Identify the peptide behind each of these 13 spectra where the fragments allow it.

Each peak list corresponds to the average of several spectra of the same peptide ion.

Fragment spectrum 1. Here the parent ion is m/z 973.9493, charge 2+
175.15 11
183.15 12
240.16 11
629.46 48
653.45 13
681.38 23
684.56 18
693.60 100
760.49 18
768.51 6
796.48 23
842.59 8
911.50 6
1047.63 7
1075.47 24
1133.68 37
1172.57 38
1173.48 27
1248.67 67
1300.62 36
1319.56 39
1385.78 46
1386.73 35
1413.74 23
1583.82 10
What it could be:
* ESVDMHDNFDQIGLAQK	very likely
Modified residues: none
Marked peaks: 693.60 (y12²⁺) | 1248.67 (y11) | 629.46 (y6) | 1385.78 (y12) | 1172.57 (b10-H2O) | 1133.68 (y10) | 1300.62 (b11-H2O) | 1386.73 (y12+i) | 1075.47 (b9) | 1413.74 (b12-H2O) | 796.48 (b7-H2O) | 681.38 (b6-H2O) | 684.56 (y12-H2O²⁺) | 1583.82 (b14-H2O) | 1047.63 (a9) | 911.50 (b8-NH3)

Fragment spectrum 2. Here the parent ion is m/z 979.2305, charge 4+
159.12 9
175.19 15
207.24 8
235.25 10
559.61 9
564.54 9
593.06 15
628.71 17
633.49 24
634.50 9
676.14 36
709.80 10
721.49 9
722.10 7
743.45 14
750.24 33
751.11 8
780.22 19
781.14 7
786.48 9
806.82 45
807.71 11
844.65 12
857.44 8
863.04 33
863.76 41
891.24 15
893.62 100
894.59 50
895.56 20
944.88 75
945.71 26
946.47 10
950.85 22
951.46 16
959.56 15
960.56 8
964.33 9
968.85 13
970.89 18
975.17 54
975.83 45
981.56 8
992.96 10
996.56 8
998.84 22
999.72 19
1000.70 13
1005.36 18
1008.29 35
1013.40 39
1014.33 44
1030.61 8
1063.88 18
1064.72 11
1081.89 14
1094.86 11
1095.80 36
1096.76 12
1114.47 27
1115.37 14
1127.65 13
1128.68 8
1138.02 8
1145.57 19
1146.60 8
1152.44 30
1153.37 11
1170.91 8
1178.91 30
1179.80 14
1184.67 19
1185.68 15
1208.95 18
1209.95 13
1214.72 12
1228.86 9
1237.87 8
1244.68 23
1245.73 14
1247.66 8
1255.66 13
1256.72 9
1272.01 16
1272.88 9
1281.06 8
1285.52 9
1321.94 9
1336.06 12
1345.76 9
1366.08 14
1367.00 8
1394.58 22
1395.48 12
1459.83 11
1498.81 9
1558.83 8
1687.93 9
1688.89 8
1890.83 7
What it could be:
* DATSEAIRDWVTNVETTHYILGSVAGPHPYPMMVR	near certain
Modified residues: none
Marked peaks: 893.62 (y7) | 944.88 (y17²⁺) | 975.17 (precursor-H2O⁴⁺) | 894.59 (y7+i) | 806.82 (y15²⁺) | 1014.33 (b18²⁺) | 1013.40 (y18²⁺) | 1095.80 (b19²⁺) | 676.14 (y18³⁺) | 1008.29 (b28³⁺) | 750.24 (y14²⁺) | 863.04 (y16²⁺) | 1152.44 (b20²⁺) | 1178.91 (y21²⁺) | 1114.47 (y20²⁺) | 633.49 (y5) | 1244.68 (b11) | 1394.58 (b26²⁺) | 780.22 (b14²⁺) | 1184.67 (y10) | 1145.57 (b10) | 1208.95 (b21²⁺) | 1063.88 (y19²⁺) | 628.71 (y11²⁺) | 175.19 (y1) | 593.06 (y10²⁺) | 959.56 (b9) | 1185.68 (y10+i) | 891.24 (y24³⁺) | 1245.73 (b11+i) | 743.45 (y20³⁺) | 1366.08 (b25²⁺) | 1255.66 (y11) | 1127.65 (y9) | 844.65 (b8 or b15²⁺) | 1336.06 (y24²⁺) | 1214.72 (b33³⁺) | 1459.83 (b13) | 709.80 (y19³⁺) | 1256.72 (y11+i) | 1345.76 (b12) | 634.50 (y5+i) | 564.54 (y9²⁺ or b10-H2O²⁺) | 1285.52 (y23²⁺) | 721.49 (y13²⁺ or b13-H2O²⁺) | 786.48 (y21³⁺) | 1687.93 (b15) | 1498.81 (y14) | 1138.02 (y30³⁺) | 1146.60 (b10+i) | 1281.06 (b23²⁺) | 1247.66 (b34³⁺) | 960.56 (b9+i) | 1128.68 (y9+i) | 1688.89 (b15+i) | 1170.91 (b32³⁺) | 1558.83 (b14) | 1030.61 (y8) | 857.44 (y23³⁺)

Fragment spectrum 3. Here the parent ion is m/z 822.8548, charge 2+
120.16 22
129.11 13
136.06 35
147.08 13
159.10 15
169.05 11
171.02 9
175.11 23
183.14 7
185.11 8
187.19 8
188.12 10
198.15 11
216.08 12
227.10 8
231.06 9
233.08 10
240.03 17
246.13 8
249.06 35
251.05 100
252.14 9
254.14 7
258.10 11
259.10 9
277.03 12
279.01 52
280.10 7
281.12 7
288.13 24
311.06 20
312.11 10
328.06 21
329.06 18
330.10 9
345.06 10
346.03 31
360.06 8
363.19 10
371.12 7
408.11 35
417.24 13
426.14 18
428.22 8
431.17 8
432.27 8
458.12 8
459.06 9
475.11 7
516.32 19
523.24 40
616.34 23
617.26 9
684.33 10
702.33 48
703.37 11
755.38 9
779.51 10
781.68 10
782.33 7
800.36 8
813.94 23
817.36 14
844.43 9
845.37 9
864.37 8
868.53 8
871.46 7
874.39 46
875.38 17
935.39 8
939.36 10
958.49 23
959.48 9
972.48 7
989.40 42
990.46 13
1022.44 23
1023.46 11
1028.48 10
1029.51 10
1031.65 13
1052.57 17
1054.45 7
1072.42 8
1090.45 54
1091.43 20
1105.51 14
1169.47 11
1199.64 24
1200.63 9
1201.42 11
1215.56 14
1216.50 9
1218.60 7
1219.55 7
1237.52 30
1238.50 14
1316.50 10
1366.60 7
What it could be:
* DYEFTDGN(deam)GEVELR	near certain
Modified residues: deamidation on N8
Marked peaks: 251.05 (a2) | 1090.45 (y10) | 279.01 (b2) | 702.33 (y6) | 874.39 (y8) | 989.40 (y9) | 136.06 (Y immonium) | 408.11 (b3) | 1237.52 (y11) | 288.13 (y2) | 175.11 (y1) | 813.94 (precursor-H2O²⁺) | 120.16 (F immonium) | 1091.43 (y10+i) | 516.32 (y4) | 875.38 (y8+i) | 817.36 (y7) | 1238.50 (y11+i) | 417.24 (y3) | 990.46 (y9+i) | 703.37 (y6+i) | 1072.42 (y10-H2O) | 1366.60 (y12) | 972.48 (y9-NH3) | 1219.55 (y11-H2O)

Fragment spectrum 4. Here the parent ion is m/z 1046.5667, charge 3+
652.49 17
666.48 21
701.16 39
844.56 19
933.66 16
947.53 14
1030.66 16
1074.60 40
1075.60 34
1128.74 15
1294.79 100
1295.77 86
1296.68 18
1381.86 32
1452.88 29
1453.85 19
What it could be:
* ALEGARPDHLAVAVDAVASPAPPPAVPAPQPR	toss-up
Marked peaks: 1294.79 (y13) | 1295.77 (y13+i) | 701.16 (b14²⁺) | 1381.86 (y14) | 1452.88 (y15) | 1453.85 (y15+i) | 1030.66 (y22-H2O²⁺) | 947.53 (b9)

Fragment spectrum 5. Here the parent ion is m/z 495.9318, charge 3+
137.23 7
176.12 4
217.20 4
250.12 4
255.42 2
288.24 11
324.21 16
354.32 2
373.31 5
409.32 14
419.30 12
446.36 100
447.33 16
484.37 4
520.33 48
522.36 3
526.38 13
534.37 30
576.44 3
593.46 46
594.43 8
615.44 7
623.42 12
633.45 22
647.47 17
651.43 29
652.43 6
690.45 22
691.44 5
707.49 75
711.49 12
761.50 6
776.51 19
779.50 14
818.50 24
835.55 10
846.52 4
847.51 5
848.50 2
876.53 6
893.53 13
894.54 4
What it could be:
* EHGLTLQNFASIR	near certain
Modified residues: none
Marked peaks: 446.36 (y4) | 707.49 (y6) | 520.33 (b5-H2O) | 593.46 (y5) | 651.43 (b6) | 818.50 (y7-NH3) | 690.45 (y6-NH3) | 633.45 (b6-H2O) | 647.47 (b12-H2O²⁺) | 324.21 (b3) | 409.32 (a4 or y7-H2O²⁺) | 779.50 (b7) | 893.53 (b8) | 419.30 (b4-H2O) | 288.24 (y2) | 835.55 (y7) | 594.43 (y5+i) | 652.43 (b6+i) | 761.50 (b7-H2O) | 876.53 (b8-NH3) | 691.44 (y6-NH3+i) | 894.54 (b8+i) | 576.44 (y5-NH3)

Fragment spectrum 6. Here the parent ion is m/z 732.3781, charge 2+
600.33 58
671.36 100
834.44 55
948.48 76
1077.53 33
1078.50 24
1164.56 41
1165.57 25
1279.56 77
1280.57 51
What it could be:
* AIDSENYALAAGLR	near certain
Modified residues: none
Marked peaks: 671.36 (y7) | 1279.56 (y12) | 948.48 (y9) | 600.33 (y6) | 834.44 (y8) | 1280.57 (y12+i) | 1164.56 (y11) | 1077.53 (y10) | 1165.57 (y11+i) | 1078.50 (y10+i)

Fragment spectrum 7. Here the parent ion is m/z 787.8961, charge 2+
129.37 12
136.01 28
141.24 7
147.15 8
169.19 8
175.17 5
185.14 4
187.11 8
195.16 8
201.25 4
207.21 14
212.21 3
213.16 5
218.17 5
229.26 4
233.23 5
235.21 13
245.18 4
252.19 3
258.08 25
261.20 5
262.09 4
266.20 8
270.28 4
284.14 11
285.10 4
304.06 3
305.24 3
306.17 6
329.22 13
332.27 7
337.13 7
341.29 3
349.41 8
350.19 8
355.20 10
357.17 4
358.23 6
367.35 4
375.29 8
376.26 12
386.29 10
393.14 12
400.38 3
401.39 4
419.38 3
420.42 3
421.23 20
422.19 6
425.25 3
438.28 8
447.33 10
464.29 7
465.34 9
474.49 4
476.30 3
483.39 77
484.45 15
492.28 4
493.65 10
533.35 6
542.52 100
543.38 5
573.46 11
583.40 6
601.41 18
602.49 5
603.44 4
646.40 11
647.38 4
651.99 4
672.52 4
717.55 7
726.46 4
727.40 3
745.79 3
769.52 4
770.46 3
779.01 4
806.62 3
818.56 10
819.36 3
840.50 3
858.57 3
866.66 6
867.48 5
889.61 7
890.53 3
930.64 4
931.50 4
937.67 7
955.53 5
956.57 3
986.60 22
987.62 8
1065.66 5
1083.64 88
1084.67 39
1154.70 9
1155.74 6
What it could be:
* ADAYAPPATAYPPAAK	near certain
Modified residues: none
Marked peaks: 542.52 (y11²⁺) | 1083.64 (y11) | 483.39 (y5) | 1084.67 (y11+i) | 136.01 (Y immonium) | 258.08 (b3) | 986.60 (y10) | 421.23 (b4) | 484.45 (y5+i) | 393.14 (a4) | 646.40 (y6) | 818.56 (y8) | 386.29 (y4) | 465.34 (y5-H2O) | 1154.70 (y12) | 987.62 (y10+i) | 169.19 (b2-H2O) | 187.11 (b2) | 147.15 (y1) | 717.55 (y7) | 889.61 (y9) | 464.29 (a5) | 1155.74 (y12+i) | 422.19 (b4+i) | 218.17 (y2) | 1065.66 (y11-H2O) | 647.38 (y6+i) | 492.28 (b5) | 201.25 (y2-NH3) | 890.53 (y9+i) | 840.50 (b9-H2O) | 858.57 (b9)

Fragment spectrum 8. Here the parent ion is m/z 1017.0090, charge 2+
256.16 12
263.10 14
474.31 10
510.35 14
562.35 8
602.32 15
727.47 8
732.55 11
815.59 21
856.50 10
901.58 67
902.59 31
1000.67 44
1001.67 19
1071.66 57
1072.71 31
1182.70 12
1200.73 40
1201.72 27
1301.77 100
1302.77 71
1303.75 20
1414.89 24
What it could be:
* EVAGDM(ox)ITEAVLDQVLGEK	very likely
Modified residues: oxidation on M6
Marked peaks: 1301.77 (y12) | 1302.77 (y12+i) | 901.58 (y8) | 1071.66 (y10) | 1000.67 (y9) | 1200.73 (y11) | 902.59 (y8+i) | 1072.71 (y10+i) | 1201.72 (y11+i) | 1414.89 (y13) | 1001.67 (y9+i) | 602.32 (b6-NH3) | 1182.70 (y11-H2O) | 732.55 (b7)

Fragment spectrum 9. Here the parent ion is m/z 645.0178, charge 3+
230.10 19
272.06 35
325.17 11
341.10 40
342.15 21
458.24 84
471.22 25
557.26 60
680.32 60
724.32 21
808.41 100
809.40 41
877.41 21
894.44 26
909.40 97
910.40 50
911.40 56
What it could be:
* ALTNAVGNLGITGAYAEAVK	very likely
Modified residues: none
Marked peaks: 808.41 (y8) | 909.40 (y9) | 680.32 (y6) | 911.40 (b10) | 910.40 (y9+i) | 809.40 (y8+i) | 341.10 (y6²⁺) | 894.44 (b19²⁺ or b10-NH3) | 471.22 (b5) | 724.32 (b8-NH3)

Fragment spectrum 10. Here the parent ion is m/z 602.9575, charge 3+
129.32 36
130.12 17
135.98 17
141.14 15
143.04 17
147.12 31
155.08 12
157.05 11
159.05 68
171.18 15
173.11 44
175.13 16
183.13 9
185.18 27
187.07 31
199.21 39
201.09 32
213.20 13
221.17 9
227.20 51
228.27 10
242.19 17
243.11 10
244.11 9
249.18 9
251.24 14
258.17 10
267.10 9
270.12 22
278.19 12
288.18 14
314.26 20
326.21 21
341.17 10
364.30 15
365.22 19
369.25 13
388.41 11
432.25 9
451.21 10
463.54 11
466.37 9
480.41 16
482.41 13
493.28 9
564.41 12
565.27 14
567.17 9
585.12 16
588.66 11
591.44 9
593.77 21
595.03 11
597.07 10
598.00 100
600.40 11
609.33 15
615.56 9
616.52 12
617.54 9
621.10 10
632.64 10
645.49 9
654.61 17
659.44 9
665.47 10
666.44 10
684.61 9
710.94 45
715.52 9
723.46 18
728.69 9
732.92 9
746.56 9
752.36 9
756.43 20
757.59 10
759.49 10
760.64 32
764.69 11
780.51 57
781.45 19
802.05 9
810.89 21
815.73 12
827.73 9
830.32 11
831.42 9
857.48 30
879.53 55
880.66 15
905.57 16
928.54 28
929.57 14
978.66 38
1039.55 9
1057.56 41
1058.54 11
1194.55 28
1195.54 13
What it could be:
* DATVLIHEATFEDSMK	near certain
Modified residues: none
Marked peaks: 598.00 (y10²⁺) | 159.05 (a2) | 879.53 (b8) | 710.94 (y12²⁺) | 1057.56 (y9) | 760.64 (y13²⁺) | 187.07 (b2) | 147.12 (y1) | 857.48 (y7) | 928.54 (y8) | 1194.55 (y10) | 810.89 (y14²⁺) | 756.43 (y6) | 365.22 (y3) | 654.61 (y11²⁺) | 480.41 (y4) | 609.33 (y5) | 880.66 (b8+i) | 929.57 (y8+i) | 288.18 (b3) | 1195.54 (y10+i) | 369.25 (b4-H2O) | 278.19 (y2) | 1058.54 (y9+i) | 757.59 (y6+i)

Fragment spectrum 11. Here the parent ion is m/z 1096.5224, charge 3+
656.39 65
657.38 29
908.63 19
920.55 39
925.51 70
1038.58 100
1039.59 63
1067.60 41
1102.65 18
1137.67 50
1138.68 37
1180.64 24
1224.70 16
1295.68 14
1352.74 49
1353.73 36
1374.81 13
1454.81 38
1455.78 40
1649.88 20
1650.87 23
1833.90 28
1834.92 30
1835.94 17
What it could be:
* FANHGEPTAIVSTEPSPSLGDLFEQDMGVGGK	very likely
Modified residues: none
Marked peaks: 1038.58 (b10) | 925.51 (b9) | 656.39 (b6) | 1039.59 (b10+i) | 1137.67 (b11) | 1352.74 (y13) | 1067.60 (y10) | 1455.78 (b28-H2O²⁺) | 920.55 (y9) | 1454.81 (b14) | 1138.68 (b11+i) | 1353.73 (y13+i) | 1834.92 (y18+i) | 657.38 (b6+i) | 1833.90 (y18) | 1180.64 (y11) | 1650.87 (y16+i) | 1649.88 (y16) | 908.63 (y18-H2O²⁺) | 1224.70 (b12) | 1295.68 (y12)

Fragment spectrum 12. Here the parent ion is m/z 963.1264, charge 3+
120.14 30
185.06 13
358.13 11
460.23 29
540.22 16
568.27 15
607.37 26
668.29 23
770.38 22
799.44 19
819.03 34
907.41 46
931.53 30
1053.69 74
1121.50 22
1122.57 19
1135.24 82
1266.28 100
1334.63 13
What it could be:
* ADAVDFYNLELSNTNVVDHTTHHFK	very likely
Modified residues: none
Marked peaks: 1266.28 (y21²⁺) | 1135.24 (y19²⁺) | 1053.69 (y18²⁺) | 907.41 (y7) | 819.03 (y14²⁺) | 120.14 (F immonium) | 668.29 (y11²⁺) | 770.38 (y6) | 1121.50 (y9) | 1122.57 (y9+i) | 568.27 (y4) | 1334.63 (y11)

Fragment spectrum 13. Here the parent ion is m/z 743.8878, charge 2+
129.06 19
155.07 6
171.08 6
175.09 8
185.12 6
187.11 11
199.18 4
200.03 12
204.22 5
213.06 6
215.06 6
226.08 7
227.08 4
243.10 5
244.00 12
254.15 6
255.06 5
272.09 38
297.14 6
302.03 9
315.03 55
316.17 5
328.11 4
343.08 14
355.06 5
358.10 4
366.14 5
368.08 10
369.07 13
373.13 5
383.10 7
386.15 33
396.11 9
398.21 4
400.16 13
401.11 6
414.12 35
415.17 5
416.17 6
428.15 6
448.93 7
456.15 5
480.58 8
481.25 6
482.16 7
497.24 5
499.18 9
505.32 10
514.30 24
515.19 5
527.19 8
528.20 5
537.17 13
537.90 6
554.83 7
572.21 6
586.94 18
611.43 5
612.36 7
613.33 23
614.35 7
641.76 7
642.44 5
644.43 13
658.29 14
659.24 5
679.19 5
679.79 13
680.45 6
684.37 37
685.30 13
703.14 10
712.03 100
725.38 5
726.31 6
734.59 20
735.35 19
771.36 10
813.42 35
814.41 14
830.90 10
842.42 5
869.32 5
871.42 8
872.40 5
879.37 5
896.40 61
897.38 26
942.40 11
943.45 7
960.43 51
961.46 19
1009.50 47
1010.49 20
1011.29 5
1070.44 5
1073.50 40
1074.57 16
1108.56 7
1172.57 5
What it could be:
* AGADVIM(ox)EAVNKPR	near certain
Modified residues: oxidation on M7
Marked peaks: 315.03 (b4) | 960.43 (y8) | 1073.50 (y9) | 272.09 (y2) | 684.37 (y6) | 813.42 (y7) | 414.12 (b5) | 386.15 (a5) | 514.30 (y4) | 613.33 (y5) | 129.06 (b2) | 961.46 (y8+i) | 586.94 (y10²⁺) | 1074.57 (y9+i) | 814.41 (y7+i) | 537.17 (y9²⁺) | 685.30 (y6+i) | 400.16 (y3) | 644.43 (y11²⁺) | 679.79 (y12²⁺) | 200.03 (b3) | 942.40 (y8-H2O) | 396.11 (b5-H2O) | 499.18 (a6) | 527.19 (b6) | 175.09 (y1) | 614.35 (y5+i) | 297.14 (b4-H2O) | 254.15 (y2-H2O) | 415.17 (b5+i) | 515.19 (y4+i) | 1172.57 (y10) | 1070.44 (b11-NH3) | 497.24 (y4-NH3)

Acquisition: This one is from Zea mays. Ions fragmented via HCD. Fragment tolerance: 0.5 m/z.